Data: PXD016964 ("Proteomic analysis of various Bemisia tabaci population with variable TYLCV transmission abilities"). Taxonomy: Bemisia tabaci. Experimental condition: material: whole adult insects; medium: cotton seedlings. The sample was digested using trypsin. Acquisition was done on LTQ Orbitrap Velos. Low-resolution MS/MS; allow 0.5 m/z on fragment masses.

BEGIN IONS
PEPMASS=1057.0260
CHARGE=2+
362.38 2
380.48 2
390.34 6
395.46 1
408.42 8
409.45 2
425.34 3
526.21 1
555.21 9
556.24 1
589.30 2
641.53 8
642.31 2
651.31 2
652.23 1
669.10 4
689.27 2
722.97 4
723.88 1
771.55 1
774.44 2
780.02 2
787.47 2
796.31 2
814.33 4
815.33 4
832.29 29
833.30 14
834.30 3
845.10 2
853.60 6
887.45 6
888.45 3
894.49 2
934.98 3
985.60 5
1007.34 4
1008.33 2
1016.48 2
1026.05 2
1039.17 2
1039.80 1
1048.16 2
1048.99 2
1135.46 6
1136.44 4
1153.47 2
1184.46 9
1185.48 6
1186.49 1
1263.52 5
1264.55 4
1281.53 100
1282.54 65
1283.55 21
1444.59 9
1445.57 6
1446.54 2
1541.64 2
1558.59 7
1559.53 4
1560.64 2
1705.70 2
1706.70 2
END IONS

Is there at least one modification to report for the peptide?
Yes, the peptide has acetylation on the N-terminus.

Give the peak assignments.
887.45 [y7]; 1016.48 [y8]; 1184.46 [y10]; 1281.53 [y11]; 641.53 [y11++]; 1444.59 [y12]; 722.97 [y12++]; 1558.59 [y13]; 780.02 [y13++]; 853.60 [y14++]; 934.98 [y15++]; 985.60 [y16++]; 408.42 [b3]; 555.21 [b4]; 669.10 [b5]; 832.29 [b6]; 1263.52 [y11-H2O]; 1541.64 [y13-NH3]; 814.33 [b6-H2O]; 409.45 [b3 13C]; 556.24 [b4 13C]; 833.30 [b6 13C]; 888.45 [y7 13C]; 1185.48 [y10 13C]; 1282.54 [y11 13C]; 1445.57 [y12 13C]; 1559.53 [y13 13C]

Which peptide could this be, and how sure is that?
- [Acetyl]-TTYFNYPPAELQEELKK, confident, 99%